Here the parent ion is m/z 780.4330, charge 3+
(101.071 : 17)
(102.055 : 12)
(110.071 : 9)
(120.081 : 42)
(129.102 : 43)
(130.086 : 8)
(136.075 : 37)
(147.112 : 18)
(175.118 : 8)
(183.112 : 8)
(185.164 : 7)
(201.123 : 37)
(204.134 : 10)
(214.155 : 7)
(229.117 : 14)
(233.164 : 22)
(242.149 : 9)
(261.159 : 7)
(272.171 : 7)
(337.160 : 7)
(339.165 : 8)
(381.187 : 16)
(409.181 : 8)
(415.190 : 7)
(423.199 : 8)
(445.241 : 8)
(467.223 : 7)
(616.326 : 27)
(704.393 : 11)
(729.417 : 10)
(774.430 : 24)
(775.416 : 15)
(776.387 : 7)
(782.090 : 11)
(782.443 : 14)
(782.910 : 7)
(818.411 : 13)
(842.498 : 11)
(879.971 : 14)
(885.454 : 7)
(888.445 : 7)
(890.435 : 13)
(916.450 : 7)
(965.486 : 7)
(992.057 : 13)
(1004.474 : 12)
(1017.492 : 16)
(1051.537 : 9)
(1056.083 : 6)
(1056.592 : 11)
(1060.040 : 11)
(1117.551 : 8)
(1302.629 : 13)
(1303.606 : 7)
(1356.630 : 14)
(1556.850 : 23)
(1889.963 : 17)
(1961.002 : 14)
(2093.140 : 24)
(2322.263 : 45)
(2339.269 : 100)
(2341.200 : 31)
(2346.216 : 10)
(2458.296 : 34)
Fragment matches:
- y(1) +K, 147.112
- y(2) +G, 204.134
- y(6), 616.326
- y(7) +I, 729.417
- y(8) +L, 842.498
- y(18)^2+, 992.057
- y(19)^2+ +Q, 1056.083
- y(19)^3+, 704.393
- b(2) +EV, 229.117
- y(1)-H2O, 129.102
- y(1)-NH3, 130.086
- y(19)-H2O, 2093.140
- b(3)-H2O, 339.165
- a(1), 102.055
- a(2), 201.123
- p-H2O^3+, 774.430
- p, 2339.269
- imm(Q), 101.071
- y(19)^2+ isotope, 1056.592
Match: EVQTNDLKEVVNKLIPDSIGK [high]
Bond coverage: 7 of 20
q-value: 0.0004

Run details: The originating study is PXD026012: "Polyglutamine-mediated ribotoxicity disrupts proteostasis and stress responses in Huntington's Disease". The study covers Homo sapiens and Mus musculus. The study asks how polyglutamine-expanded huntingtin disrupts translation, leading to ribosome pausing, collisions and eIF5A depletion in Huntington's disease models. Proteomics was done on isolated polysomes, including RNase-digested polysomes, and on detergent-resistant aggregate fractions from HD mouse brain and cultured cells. Recorded for this sample: method: HCD, Orbitrap MS/MS peak list (MaxQuant). Proteolysis was carried out with trypsin. Note that fragments of known charge are reported as if singly charged.